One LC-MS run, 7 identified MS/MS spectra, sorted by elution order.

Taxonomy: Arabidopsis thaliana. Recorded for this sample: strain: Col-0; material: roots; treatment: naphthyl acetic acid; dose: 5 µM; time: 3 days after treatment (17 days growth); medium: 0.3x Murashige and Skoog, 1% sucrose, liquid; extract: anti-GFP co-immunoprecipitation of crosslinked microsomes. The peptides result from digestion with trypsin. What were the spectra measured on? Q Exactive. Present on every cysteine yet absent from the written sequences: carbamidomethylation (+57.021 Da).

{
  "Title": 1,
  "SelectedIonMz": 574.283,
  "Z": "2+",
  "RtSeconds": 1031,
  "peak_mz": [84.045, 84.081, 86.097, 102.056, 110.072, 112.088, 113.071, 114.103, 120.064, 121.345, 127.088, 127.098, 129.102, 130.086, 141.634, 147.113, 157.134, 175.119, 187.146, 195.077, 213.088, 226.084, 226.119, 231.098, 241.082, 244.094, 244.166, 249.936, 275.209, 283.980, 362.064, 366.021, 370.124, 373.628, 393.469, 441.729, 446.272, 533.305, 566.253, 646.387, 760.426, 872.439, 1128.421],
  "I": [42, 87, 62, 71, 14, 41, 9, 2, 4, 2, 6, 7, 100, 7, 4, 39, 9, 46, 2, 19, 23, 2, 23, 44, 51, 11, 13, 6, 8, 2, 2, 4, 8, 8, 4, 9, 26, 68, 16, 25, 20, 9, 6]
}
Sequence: EEENISGNKK
Estimated confidence: 99%
Lower-ranked matches: none found
Neutral mass: 1146.551 Da
Labelled peaks:
mz,ion
129.102,y1-H2O+
84.081,imm K-NH3
102.056,a1+
533.305,y5+
86.097,imm L/I
241.082,b2-H2O+
231.098,a2+
84.045,imm E-H2O
147.113,y1+
446.272,y4+
646.387,y6+
760.426,y7+
244.094,internal EN
872.439,y8-NH3+
275.209,y2+
370.124,b3-H2O+
130.086,y1-NH3+
226.084,internal EN-H2O

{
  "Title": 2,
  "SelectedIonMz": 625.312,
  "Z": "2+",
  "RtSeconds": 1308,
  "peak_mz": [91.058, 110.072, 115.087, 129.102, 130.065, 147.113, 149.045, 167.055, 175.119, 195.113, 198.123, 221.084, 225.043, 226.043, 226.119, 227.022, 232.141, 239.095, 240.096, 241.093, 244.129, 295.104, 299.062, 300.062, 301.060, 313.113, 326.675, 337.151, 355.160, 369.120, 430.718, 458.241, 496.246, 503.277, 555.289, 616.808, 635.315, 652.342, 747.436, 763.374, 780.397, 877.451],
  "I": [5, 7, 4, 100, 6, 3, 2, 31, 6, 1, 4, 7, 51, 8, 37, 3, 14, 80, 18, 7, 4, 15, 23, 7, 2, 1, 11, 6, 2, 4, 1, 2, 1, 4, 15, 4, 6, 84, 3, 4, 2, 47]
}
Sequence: EDKPQPPPEGR
Estimated confidence: 99%
Lower-ranked matches: none found
Neutral mass: 1248.609 Da
Labelled peaks:
mz,ion
652.342,y6+
877.451,y8+
555.289,y5+
232.141,y2+
326.675,y6++
635.315,y6-NH3+
175.119,y1+
763.374,y7-NH3+
503.277,y9++
355.160,b3-H2O+
780.397,y7+
430.718,y8-NH3++

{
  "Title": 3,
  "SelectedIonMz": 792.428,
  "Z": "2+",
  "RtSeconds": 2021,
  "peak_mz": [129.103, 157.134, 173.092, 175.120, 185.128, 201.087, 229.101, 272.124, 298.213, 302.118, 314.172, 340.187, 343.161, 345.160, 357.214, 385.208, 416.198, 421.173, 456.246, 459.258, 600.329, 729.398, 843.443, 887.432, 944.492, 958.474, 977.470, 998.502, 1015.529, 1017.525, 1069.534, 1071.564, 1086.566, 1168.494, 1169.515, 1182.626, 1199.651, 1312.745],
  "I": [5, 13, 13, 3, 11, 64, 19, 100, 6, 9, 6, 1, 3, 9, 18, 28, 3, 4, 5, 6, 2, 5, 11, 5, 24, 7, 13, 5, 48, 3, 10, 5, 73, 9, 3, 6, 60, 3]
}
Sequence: AEAILAATNNRPTNK
Estimated confidence: 99%
Lower-ranked matches: none found
Neutral mass: 1582.841 Da
Labelled peaks:
mz,ion
272.124,b3+
1086.566,y10+
201.087,b2+
1199.651,y11+
1015.529,y9+
385.208,b4+
944.492,y8+
357.214,a4+
173.092,a2+
157.134,internal AI-CO
843.443,y7+
185.128,internal AI
1069.534,y10-NH3+
459.258,y4+
1182.626,y11-NH3+
314.172,internal EAI
298.213,internal AIL
998.502,y9-NH3+
129.103,y1-H2O+
729.398,y6+
1312.745,y12+
600.329,y11++

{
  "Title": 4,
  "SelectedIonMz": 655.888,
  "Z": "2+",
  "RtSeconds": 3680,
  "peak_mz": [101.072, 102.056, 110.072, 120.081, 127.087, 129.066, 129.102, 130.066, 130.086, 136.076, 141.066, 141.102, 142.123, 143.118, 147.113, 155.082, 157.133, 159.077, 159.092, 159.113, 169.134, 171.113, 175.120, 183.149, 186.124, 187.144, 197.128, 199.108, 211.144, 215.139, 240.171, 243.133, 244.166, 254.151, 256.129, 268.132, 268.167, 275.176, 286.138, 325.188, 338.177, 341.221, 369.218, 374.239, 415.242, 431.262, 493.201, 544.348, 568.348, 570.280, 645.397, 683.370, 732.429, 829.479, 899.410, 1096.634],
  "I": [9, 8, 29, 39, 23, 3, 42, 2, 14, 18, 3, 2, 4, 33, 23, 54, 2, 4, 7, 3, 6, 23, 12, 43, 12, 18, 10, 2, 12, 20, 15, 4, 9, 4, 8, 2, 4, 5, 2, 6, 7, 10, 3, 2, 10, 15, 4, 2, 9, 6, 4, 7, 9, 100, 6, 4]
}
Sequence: LTGPIPSTLGNIK
Estimated confidence: 99%
Lower-ranked matches: none found
Neutral mass: 1309.761 Da
Labelled peaks:
mz,ion
829.479,y8+
129.102,y1-H2O+
147.113,y1+
215.139,b2+
187.144,a2+
431.262,y4+
130.086,y1-NH3+
415.242,y8++
341.221,a4+
197.128,b2-H2O+
244.166,a3+
732.429,y7+
256.129,internal TGP
254.151,b3-H2O+
645.397,y6+
268.167,internal GPI
1096.634,y11+
369.218,b4+
544.348,y5+
268.132,internal PST-H2O
286.138,internal PST
374.239,y3+

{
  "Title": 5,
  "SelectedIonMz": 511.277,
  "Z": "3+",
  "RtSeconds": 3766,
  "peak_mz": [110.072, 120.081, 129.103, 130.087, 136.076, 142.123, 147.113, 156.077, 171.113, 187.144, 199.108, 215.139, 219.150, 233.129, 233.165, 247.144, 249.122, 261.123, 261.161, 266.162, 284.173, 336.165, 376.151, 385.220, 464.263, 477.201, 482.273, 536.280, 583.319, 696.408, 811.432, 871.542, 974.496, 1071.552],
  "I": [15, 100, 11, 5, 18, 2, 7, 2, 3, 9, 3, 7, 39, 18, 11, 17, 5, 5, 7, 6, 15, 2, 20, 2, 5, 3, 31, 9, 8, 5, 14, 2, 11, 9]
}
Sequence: VFLTPYDLTPTHK
Estimated confidence: 99%
Lower-ranked matches: none found
Neutral mass: 1530.809 Da
Labelled peaks:
mz,ion
120.081,imm F
219.150,a2+
482.273,y4+
376.151,internal PYD
136.076,imm Y
233.129,y4-NH3++
247.144,b2+
284.173,y2+
110.072,imm H
811.432,y7+
129.103,y1-H2O+
974.496,y8+
233.165,internal FL-CO
1071.552,y9+
187.144,internal LT-CO
536.280,y9++
583.319,y5+
215.139,internal LT
261.161,internal FL
147.113,y1+
266.162,y2-H2O+
696.408,y6+
464.263,y4-H2O+
261.123,internal PY
130.087,y1-NH3+
171.113,internal TP-CO
477.201,internal TPYD
199.108,internal TP
385.220,y3+
336.165,internal PTH

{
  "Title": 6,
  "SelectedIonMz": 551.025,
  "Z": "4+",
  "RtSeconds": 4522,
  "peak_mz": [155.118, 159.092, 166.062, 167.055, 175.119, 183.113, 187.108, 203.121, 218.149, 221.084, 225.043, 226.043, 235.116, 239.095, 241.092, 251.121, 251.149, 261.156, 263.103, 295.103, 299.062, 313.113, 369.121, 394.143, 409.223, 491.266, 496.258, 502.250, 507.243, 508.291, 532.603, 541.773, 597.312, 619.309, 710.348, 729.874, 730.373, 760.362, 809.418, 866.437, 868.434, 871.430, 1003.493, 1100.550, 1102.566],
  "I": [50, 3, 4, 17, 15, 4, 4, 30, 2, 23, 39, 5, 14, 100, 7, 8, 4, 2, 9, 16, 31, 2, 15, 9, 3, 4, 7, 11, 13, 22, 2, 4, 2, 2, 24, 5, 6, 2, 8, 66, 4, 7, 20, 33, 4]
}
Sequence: VMFDLHSTGLPHGVSDVFSR
Estimated confidence: 99%
Lower-ranked matches: none found
Neutral mass: 2200.071 Da
Labelled peaks:
mz,ion
866.437,y8+
1100.550,y10+
203.121,a2+
710.348,y6+
508.291,y4+
1003.493,y9+
175.119,y1+
502.250,y9++
394.143,internal MFD
809.418,y7+
730.373,y14++ isotope
729.874,y14++
541.773,y10-H2O++
491.266,y4-NH3+
409.223,y3+
532.603,y15+++

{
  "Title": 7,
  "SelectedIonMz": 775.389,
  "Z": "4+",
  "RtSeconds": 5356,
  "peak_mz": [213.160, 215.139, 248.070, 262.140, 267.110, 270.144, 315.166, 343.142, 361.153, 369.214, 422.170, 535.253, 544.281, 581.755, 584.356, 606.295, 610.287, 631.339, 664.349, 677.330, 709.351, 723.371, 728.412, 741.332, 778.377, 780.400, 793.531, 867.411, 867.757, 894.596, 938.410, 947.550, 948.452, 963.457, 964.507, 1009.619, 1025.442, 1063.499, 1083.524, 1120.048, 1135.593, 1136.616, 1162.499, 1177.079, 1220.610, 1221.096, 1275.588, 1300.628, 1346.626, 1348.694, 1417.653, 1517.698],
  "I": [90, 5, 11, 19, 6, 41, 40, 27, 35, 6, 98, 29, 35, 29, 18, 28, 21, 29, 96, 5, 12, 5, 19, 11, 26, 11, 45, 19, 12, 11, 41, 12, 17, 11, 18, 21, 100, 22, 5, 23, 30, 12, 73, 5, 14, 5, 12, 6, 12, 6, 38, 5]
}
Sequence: IVSSICSLLTEHELVAALHSCTAAICDK
Estimated confidence: 99%
Lower-ranked matches: none found
Neutral mass: 3097.527 Da
Labelled peaks:
mz,ion
1025.442,y9+
422.170,y3+
213.160,b2+
1162.499,y10+
938.410,y8+
1417.653,y13+
361.153,internal SIC
535.253,y4+
581.755,y10++
606.295,y5+
343.142,internal SIC-H2O
778.377,y7+
1120.048,y20++
1063.499,y19++
262.140,y2+
948.452,y17++
1275.588,y11+
1346.626,y12+
709.351,y19+++
248.070,internal CS
267.110,internal EH
369.214,b4-H2O+
677.330,y6+
215.139,internal LT